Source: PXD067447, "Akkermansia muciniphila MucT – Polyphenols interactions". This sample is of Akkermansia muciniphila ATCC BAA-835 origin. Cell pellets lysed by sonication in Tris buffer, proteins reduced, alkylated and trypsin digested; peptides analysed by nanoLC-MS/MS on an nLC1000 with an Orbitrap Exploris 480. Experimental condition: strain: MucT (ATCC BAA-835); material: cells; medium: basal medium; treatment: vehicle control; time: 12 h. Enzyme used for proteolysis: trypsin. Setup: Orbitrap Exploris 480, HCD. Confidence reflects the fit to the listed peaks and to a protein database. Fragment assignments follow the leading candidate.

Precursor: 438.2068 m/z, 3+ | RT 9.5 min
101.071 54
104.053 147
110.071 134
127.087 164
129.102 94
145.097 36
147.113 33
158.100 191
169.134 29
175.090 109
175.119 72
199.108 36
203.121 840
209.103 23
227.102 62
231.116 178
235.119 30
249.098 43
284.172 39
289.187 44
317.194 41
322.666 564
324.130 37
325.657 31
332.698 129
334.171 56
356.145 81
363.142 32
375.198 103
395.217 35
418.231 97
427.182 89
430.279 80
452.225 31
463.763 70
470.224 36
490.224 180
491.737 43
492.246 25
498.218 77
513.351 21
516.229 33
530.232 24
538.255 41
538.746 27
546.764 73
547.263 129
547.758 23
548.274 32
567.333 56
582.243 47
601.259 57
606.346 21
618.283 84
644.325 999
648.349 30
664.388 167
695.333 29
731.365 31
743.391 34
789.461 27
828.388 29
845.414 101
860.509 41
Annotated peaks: {"y1 +R": 175.119, "y3 +AE": 375.198, "y4 +D": 490.224, "y5 +Q": 618.283, "y6 +L": 731.365, "y7 +N": 845.414, "y8++ +H": 491.737, "b5": 582.243, "b6 +L": 695.333, "y5-NH3": 601.259, "y7-NH3": 828.388, "y9-H2O++": 546.764, "a2": 175.090, "immonium Q": 101.071, "immonium M": 104.053, "immonium H": 110.071}
Likeliest peptide: AMQHNLQDAER (0.99)
Formula: C52H85N19O19S
Error: -0.3 ppm
Bond coverage: 7 of 10
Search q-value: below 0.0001
From protein: oxoglutarate dehydrogenase (succinyl-transferring) (Amuc_1693, B2UM67)
Position in protein: 321-331
Residues whose order the peaks leave open: A1-Q3, A9-E10
Probable co-eluting peptide: KHADPVPHLAAR (3+), giving y3 317.194, y4 430.279, b4 452.225, y5 567.333, b6 648.349, y6 664.388, y8 860.509